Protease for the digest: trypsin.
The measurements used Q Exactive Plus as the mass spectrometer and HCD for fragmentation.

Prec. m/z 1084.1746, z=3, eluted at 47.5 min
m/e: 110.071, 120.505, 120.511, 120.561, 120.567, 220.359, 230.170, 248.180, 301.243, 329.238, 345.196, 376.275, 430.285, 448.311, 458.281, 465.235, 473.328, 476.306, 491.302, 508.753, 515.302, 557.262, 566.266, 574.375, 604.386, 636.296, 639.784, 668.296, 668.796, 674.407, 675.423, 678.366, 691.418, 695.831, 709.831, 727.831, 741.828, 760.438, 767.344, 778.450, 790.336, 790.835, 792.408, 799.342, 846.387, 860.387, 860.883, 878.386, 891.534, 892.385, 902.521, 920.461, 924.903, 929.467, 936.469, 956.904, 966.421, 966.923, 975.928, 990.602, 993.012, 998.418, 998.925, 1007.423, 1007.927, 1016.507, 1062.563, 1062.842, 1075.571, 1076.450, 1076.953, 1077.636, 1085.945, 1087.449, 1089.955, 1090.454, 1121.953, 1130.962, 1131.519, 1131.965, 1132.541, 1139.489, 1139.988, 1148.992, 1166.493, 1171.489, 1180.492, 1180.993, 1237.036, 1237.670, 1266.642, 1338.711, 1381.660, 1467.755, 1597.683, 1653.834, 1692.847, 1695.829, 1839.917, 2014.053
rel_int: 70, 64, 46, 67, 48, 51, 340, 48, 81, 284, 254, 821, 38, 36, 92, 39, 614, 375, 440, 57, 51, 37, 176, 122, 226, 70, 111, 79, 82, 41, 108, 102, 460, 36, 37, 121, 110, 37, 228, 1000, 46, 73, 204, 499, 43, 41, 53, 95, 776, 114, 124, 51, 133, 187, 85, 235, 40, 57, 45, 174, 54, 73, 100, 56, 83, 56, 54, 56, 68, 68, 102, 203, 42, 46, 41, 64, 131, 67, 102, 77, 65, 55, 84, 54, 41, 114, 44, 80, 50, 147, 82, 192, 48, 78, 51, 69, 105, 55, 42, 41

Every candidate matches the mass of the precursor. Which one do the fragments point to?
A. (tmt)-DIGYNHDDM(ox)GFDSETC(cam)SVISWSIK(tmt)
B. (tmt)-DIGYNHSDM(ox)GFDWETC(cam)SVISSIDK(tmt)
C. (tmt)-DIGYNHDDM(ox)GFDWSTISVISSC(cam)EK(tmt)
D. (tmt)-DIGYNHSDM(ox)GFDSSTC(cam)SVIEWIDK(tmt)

(tmt)-DIGYNHSDM(ox)GFDWETC(cam)SVISSIDK(tmt), labeled B. b and y ion matches: 8 for A, 35 for B, 8 for C and 21 for D.

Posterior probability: 0.99
Identified fragments:
110.07	imm. H
230.17	intact tag
345.20	b1
376.28	y1
430.29	a2
458.28	b2
465.24	b6++
491.30	y2
508.75	b7++
515.30	b3
557.26	b8-H2O++
566.27	b8++
604.39	y3
639.78	b9++
668.30	b10++
668.80	b10++ M+1
678.37	b4
691.42	y4
741.83	b11++
760.44	y5-H2O
778.45	y5
790.34	b12-H2O++
790.84	b12-NH3++
792.41	b5
799.34	b12++
891.53	y6
892.39	b13++
929.47	b6
956.90	b14++
990.60	y7
998.42	b15-H2O++
998.93	b15-H2O++ M+1
1007.42	b15++
1007.93	b15++ M+1
1016.51	b7
1062.84	parent-CH4SO+++
1077.64	y8
1087.45	b16++
1121.95	b17-H2O++
1130.96	b17++
1131.52	b8
1171.49	b18-H2O++
1180.49	b18++
1180.99	b18++ M+1
1237.04	b19++
1237.67	y9
1338.71	y10
1467.76	y11
1597.68	b12
1653.83	y12
Probable co-eluting peptide: (tmt)-VFPTLDC(cam)ASC(cam)ITTPK(tmt)/2 at m/z 1084.58, with y2 473.33, b2 476.31, y3 574.38, b4 674.41, y4 675.42, b6 902.52, y9 1266.64, y10 1381.66, y13 1692.85, b13 1695.83, y14 1839.92